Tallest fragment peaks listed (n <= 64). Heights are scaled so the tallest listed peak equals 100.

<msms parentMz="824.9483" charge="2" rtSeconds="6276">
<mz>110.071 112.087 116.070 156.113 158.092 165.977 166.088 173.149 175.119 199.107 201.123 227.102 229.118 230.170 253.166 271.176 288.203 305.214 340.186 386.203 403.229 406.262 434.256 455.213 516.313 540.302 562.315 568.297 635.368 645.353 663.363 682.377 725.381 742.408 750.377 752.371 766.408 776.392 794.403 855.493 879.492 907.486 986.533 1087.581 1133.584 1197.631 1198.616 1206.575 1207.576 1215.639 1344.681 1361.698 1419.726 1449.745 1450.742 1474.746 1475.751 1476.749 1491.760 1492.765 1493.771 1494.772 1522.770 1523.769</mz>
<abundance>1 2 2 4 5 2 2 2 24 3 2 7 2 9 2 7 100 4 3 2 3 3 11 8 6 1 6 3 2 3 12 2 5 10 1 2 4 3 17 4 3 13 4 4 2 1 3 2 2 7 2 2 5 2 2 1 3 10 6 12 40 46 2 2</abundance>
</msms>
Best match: (tmtpro)-EQTMLPELDLR - 99%
Modifications: a TMTpro tag on the N-terminus
Elemental formula: C65[13C]7H122N16[15N]2O23S
Share of listed intensity explained: 64%
Cleavages seen: 10 of 10
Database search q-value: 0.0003
Species: Homo sapiens
Order not fixed by the main ion series: none
Matched peaks: 175.12 y1 +R, 288.20 y2 +L, 403.23 y3 +D, 516.31 y4 +L, 645.35 y5 +E, 742.41 y6 +P, 855.49 y7 +L, 986.53 y8 +M, 1087.58 y9 +T, 1215.64 y10 +Q, 434.26 b1 +(tmtpro)-E, 562.32 b2 +Q, 663.36 b3 +T, 794.40 b4 +M, 907.49 b5 +L, 1133.58 b7 +PE, 1361.70 b9 +LD, 158.09 y1-NH3, 271.18 y2-NH3, 386.20 y3-NH3, 725.38 y6-NH3, 1197.63 y10-H2O, 1198.62 y10-NH3, 776.39 b4-H2O, 406.26 a1, 635.37 a3, 766.41 a4, 879.49 a5, 199.11 int PE-CO, 201.12 int LD-CO, 227.10 int PE, 229.12 int LD, 340.19 int LPE, 455.21 int PELD, 568.30 int PELDL, 112.09 imm(R-NH3), 305.21 whole tag

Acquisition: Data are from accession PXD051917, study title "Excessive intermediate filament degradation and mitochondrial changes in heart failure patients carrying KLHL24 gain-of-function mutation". organism=Homo sapiens. Proteolysis was carried out with trypsin. Recorded with HCD fragmentation (instrument: Orbitrap Exploris 480).